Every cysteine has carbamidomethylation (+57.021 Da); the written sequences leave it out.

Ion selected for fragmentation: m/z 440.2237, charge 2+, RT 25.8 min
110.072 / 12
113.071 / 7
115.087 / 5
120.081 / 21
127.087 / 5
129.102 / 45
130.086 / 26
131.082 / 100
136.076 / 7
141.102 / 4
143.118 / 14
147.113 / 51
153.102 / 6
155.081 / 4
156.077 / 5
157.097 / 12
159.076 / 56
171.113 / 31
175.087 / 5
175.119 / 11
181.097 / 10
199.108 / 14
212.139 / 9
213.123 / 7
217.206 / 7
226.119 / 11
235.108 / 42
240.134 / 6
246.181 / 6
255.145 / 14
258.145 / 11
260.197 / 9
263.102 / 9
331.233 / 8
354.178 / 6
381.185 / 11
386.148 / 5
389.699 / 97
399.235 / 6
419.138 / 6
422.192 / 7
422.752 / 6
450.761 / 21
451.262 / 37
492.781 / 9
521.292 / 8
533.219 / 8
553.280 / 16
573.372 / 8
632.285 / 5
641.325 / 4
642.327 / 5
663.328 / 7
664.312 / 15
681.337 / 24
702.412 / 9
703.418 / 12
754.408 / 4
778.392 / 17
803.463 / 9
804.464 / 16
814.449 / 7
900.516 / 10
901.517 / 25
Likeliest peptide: TPQCFVK (prob. 0.99)
Formula: C39H62N10O11S; Calculated mass: 878.4320 Da; Cleavages seen: 5 of 6; From protein: Ran protein binding protein (A0A0F7SEL9); Residues: 394-400; Species: Phaffia rhodozyma
What each peak is:
imm(F) 120.081
y1-H2O+ 129.102
y1-NH3+ 130.086
y1+ 147.113
a2+ 171.113
b2-H2O+ 181.097
b2+ 199.108
y2+ 246.181
y6-NH3++ 381.185
int PQC 386.148
y6++ 389.699
int PQCF 533.219
y4+ 553.280
int PQCFV 632.285
y5-NH3+ 664.312
y5+ 681.337
y6+ 778.392

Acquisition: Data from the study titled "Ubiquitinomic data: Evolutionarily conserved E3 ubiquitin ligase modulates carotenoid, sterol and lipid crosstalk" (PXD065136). The sample was prepared from Phaffia rhodozyma. The sample: strain: CBS 6938; genotype: wild type; material: cells; time: 12 h culture; extract: K-ε-GG ubiquitin remnant peptide enrichment. Proteolytic enzyme: trypsin. Spectra were recorded on Q Exactive HF-X using HCD fragmentation.